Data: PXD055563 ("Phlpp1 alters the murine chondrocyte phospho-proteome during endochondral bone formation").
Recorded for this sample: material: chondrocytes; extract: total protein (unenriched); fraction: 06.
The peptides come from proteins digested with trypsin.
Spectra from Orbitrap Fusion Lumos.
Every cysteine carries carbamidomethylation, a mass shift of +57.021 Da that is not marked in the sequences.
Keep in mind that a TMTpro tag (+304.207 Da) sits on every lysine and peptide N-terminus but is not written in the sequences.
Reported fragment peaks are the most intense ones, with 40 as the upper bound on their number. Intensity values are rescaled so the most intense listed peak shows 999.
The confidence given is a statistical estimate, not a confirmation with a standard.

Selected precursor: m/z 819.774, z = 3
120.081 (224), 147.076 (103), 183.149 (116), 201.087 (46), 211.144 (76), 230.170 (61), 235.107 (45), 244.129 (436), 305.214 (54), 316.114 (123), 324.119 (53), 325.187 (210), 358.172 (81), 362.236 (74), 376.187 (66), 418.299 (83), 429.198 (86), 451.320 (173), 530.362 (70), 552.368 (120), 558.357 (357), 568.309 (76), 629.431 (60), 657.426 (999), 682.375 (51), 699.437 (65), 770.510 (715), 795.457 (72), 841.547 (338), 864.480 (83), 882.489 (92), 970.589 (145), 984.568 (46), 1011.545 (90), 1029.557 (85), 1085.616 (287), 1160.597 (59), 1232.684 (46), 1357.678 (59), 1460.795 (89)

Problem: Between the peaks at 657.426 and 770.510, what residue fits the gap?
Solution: Difference 113.084, in line with leucine or isoleucine (L/I) (residue mass 113.084).

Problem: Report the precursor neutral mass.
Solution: In daltons, 2456.300, from (m/z − 1.00728) × 3.

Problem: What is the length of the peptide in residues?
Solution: Residue count: 20.

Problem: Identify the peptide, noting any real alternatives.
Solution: GPVVLAEDFLDIMGQPINPQ [near certain]

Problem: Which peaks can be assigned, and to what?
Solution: 120.08 [Imm-F]; 147.08 [y(1)]; 183.15 [internal PI-CO]; 201.09 [internal AE]; 211.14 [internal PI]; 244.13 [y(2)]; 305.21 [cleaved tag]; 316.11 [internal AED]; 325.19 [internal PIN]; 358.17 [y(3)]; 362.24 [b(1)]; 376.19 [internal DFL]; 429.20 [internal LAED]; 530.36 [a(3)]; 558.36 [b(3)]; 568.31 [y(5)]; 629.43 [a(4)]; 657.43 [b(4)]; 770.51 [b(5)]; 841.55 [b(6)]; 970.59 [b(7)]; 1085.62 [b(8)]; 1232.68 [b(9)]; 1460.80 [b(11)]

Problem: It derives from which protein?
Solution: V-type proton ATPase subunit B, brain isoform (Atp6v1b2, P62814), residues 142 to 161.

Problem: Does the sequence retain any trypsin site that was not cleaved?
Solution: No, none.